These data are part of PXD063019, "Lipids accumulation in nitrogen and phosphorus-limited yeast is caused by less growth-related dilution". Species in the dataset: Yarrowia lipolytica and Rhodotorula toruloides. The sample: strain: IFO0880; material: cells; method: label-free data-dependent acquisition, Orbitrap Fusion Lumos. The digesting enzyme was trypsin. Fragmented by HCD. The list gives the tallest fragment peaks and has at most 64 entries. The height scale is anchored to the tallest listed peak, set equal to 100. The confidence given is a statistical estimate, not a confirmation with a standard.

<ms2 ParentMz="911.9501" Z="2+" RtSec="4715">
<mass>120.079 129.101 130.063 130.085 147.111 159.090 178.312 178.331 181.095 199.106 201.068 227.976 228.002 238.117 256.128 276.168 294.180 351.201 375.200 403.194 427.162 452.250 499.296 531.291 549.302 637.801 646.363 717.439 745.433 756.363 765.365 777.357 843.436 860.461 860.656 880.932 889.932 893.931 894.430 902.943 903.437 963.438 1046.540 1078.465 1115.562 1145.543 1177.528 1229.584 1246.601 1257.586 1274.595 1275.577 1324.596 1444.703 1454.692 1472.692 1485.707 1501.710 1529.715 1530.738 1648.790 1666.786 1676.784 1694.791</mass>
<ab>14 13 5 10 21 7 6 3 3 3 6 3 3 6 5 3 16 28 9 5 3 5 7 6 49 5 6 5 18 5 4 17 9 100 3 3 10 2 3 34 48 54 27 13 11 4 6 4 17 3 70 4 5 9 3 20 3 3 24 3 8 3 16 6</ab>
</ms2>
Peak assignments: 860.461: b7, 1274.595: b9, 963.438: y7, 549.302: y5, 903.437: precursor-NH3(2+), 902.943: precursor-H2O(2+), 351.201: y3, 1046.540: b8, 1529.715: b12, 147.111: y1, 1472.692: b11, 745.433: b6, 1246.601: a9, 777.357: y6, 294.180: y2, 1676.784: b13, 120.079: Imm-F, 1078.465: y8, 129.101: y1-H2O, 130.085: y1-NH3, 375.200: int. QFV, 843.436: b7-NH3, 1444.703: a11, 1648.790: y13-H2O, 159.090: Imm-W, 499.296: b4, 646.363: b5, 531.291: y5-H2O, 1177.528: y9, 238.117: int. PTG-H2O, 1324.596: y10, 637.801: b9(2+), 717.439: a6, 452.250: y4, 756.363: b12-H2O(2+), 256.128: int. PTG, 403.194: int. PTGF, 765.365: b12(2+), 1666.786: y13, 276.168: y2-H2O, 199.106: int. PT, 181.095: int. PT-H2O, 1454.692: b11-H2O, 427.162: int. C(+125.05)PT
Candidates:
1) RTIQFVDWC(+125.05)PTGFK	99%
Modified residues: N-ethylmaleimide on C9; Precursor mass error: -0.9 ppm; Explained intensity: 89%; Bonds covered: 11 of 13; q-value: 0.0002; Measured neutral mass: 1821.886 Da; Order not shown by the fragments: T2-Q4